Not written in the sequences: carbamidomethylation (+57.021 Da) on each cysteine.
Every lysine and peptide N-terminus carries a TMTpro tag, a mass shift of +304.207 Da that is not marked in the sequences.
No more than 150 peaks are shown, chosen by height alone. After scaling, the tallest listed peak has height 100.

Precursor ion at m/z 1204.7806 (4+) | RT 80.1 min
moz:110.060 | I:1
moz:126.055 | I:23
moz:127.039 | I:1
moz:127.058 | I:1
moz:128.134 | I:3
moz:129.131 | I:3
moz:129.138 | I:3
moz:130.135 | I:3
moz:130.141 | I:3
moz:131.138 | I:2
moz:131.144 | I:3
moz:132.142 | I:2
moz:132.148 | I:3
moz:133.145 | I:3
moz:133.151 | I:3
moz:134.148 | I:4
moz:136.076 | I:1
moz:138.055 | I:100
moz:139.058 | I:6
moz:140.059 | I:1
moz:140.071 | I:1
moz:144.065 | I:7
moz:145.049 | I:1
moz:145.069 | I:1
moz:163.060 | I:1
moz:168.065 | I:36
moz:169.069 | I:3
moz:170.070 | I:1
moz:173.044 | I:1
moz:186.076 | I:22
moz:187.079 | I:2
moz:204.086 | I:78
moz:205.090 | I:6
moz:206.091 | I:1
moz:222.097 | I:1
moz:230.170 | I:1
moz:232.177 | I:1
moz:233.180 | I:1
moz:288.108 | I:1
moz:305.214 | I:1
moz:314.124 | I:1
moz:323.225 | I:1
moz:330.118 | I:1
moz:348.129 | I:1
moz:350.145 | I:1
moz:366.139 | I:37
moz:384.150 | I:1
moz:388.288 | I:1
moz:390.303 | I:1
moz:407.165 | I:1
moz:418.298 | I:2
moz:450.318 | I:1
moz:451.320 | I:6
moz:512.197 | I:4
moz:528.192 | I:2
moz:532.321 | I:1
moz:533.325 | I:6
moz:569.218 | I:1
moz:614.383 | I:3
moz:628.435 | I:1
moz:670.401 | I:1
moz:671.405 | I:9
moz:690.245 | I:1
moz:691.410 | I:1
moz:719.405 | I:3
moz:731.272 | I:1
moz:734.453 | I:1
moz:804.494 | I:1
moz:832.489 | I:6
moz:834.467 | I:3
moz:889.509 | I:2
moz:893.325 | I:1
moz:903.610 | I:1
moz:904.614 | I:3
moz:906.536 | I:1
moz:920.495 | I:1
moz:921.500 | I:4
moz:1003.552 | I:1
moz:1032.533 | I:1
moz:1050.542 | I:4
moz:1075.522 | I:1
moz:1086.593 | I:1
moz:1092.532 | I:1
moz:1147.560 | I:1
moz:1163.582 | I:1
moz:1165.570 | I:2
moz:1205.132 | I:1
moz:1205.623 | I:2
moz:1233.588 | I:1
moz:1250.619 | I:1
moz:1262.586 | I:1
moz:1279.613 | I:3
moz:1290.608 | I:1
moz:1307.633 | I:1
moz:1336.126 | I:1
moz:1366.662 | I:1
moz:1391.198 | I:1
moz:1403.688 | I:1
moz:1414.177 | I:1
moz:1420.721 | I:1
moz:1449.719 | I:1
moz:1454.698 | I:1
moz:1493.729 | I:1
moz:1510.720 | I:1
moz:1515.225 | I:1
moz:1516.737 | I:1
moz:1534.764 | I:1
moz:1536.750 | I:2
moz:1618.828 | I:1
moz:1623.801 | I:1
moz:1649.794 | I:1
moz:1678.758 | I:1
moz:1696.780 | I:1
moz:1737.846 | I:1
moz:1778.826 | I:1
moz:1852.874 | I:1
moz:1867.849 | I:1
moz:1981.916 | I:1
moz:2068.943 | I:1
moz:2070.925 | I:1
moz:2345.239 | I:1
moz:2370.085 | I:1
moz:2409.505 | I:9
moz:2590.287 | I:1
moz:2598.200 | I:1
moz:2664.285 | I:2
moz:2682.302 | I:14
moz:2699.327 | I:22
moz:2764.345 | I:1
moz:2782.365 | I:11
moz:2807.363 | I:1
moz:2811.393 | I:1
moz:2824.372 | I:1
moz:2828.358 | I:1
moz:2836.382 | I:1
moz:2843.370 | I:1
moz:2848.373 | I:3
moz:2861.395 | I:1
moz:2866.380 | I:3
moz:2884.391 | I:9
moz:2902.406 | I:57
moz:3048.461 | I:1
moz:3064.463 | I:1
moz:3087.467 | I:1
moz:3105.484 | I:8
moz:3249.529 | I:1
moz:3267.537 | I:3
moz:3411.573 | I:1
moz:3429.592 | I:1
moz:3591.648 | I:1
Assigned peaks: [(128.134, "reporter"), (129.131, "reporter"), (129.138, "reporter"), (130.135, "reporter"), (130.141, "reporter"), (131.138, "reporter"), (131.144, "reporter"), (132.142, "reporter"), (132.148, "reporter"), (133.145, "reporter"), (133.151, "reporter"), (134.148, "reporter"), (138.055, "oxonium HexNAc fragment"), (139.058, "oxonium HexNAc fragment isotope"), (144.065, "oxonium HexNAc fragment"), (145.069, "oxonium HexNAc fragment isotope"), (168.065, "oxonium HexNAc-2H2O"), (169.069, "oxonium HexNAc-2H2O isotope"), (170.070, "oxonium HexNAc-2H2O 2nd isotope"), (186.076, "oxonium HexNAc-H2O"), (187.079, "oxonium HexNAc-H2O isotope"), (204.086, "oxonium HexNAc"), (205.090, "oxonium HexNAc isotope"), (206.091, "oxonium HexNAc 2nd isotope"), (305.214, "whole tag"), (366.139, "oxonium HexHexNAc"), (418.298, "b1"), (451.320, "y1"), (528.192, "oxonium Hex2HexNAc"), (533.325, "b2"), (614.383, "y2"), (671.405, "y3"), (719.405, "b3"), (804.494, "a4"), (832.489, "b4"), (834.467, "y4"), (889.509, "b5"), (921.500, "y5"), (1003.552, "b6"), (1050.542, "y6"), (1165.570, "y7"), (1279.613, "y8"), (1449.719, "y10"), (1536.750, "y11"), (2699.327, "Y0"), (2902.406, "Y1"), (3105.484, "Y2"), (3267.537, "Y3"), (3429.592, "Y4")]
Sequence: LDWLGNCSGLNDESYGYK, glycosylated (about 2117 Da of glycan, composition uncertain)
Match confidence: fairly confident
Precursor neutral mass: 4815.093 Da

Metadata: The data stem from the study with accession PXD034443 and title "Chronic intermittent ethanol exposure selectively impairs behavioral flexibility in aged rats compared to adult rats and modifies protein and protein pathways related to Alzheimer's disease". The sample is from Rattus norvegicus. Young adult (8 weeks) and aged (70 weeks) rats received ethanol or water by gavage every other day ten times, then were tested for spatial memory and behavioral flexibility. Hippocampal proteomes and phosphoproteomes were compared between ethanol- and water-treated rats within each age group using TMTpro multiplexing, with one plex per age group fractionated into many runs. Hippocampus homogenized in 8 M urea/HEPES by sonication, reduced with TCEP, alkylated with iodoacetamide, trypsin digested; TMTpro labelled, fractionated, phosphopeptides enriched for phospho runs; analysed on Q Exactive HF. Sample conditions: material: hippocampus; time: aged (70 weeks old at start); tmt mix: ethanol gavage and water gavage rats; fraction: 3. Proteins were cut into peptides with trypsin. The mass spectrometer used for acquisition was Q Exactive HF.